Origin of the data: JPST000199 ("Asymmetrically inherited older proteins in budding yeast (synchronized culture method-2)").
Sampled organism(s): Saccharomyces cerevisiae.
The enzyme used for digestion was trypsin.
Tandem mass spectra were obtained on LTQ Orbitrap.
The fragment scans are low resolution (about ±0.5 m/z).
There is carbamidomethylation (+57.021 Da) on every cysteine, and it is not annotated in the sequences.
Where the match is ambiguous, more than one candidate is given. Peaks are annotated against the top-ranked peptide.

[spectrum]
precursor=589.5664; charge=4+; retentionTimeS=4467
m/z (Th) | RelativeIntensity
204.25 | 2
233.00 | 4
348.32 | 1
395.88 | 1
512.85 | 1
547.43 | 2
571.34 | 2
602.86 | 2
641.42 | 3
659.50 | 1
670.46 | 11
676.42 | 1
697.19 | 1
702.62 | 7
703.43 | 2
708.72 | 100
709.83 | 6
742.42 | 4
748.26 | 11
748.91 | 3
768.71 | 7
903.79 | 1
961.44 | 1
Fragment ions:
670.46: a6
Suggested sequence: QTFHALSPTDLINAANNVTLSK (60%)
Observed mass: 2354.236 Da